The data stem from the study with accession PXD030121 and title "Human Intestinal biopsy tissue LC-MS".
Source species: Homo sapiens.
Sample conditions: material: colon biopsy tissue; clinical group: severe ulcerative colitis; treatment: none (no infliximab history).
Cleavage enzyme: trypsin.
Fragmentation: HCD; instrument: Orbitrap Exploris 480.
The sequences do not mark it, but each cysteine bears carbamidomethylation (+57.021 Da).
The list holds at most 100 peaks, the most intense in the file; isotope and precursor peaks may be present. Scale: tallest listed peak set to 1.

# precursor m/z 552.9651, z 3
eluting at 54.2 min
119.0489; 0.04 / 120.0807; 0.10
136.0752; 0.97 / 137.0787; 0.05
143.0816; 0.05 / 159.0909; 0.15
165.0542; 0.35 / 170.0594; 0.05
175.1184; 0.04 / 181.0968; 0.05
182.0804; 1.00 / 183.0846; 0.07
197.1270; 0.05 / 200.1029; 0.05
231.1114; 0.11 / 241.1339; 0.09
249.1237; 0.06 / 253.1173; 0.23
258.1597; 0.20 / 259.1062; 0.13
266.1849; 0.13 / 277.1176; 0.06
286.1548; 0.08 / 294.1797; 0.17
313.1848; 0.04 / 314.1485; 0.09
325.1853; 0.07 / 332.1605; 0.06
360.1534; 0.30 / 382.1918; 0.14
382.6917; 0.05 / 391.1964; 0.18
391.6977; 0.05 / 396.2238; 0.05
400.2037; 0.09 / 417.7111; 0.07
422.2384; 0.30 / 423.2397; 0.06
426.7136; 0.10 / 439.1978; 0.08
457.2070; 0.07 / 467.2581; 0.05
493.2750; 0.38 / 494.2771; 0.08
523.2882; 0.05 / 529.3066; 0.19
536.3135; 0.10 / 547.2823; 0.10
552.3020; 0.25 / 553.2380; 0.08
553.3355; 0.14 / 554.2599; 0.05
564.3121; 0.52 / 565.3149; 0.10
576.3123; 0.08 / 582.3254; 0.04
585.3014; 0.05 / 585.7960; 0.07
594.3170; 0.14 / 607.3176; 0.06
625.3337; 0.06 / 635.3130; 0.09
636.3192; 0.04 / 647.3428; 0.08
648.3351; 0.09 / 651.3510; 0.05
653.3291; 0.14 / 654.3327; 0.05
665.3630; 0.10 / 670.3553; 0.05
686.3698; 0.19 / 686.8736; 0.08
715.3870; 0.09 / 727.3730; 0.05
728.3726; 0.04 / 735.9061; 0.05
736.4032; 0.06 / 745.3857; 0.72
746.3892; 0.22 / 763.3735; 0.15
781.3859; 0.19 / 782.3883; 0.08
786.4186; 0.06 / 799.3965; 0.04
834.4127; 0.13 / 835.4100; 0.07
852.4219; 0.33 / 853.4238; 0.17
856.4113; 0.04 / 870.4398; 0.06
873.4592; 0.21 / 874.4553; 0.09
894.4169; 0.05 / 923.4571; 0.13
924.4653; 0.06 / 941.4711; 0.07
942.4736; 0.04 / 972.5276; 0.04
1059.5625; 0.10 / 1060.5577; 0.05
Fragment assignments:
y1	175.1184
y4	529.3066
y5	715.3870
y6	786.4186
y7	873.4592
y8	972.5276
y9	1059.5625
y10²⁺	594.3170
y12²⁺	686.3698
y13²⁺	735.9061
b2	286.1548
y10-H2O²⁺	585.3014
y10-NH3²⁺	585.7960
a2	258.1597
parent-NH3³⁺	547.2823
imm W	159.0909
y12²⁺ M+1	686.8736
y13²⁺ M+1	736.4032
y7 M+1	874.4553
y9 M+1	1060.5577
Candidate: WVAIQSVSAWPEKR
Reliability: 99%
Molecular formula: C77H117N21O20
Calculated monoisotopic mass: 1655.8784 Da
Bonds covered: 10 of 13
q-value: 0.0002
Protein: Cytosolic non-specific dipeptidase (CNDP2, Q96KP4)
Location: 25-38
Organism: Homo sapiens
Residues whose order the peaks leave open: A3-I4, P11-K13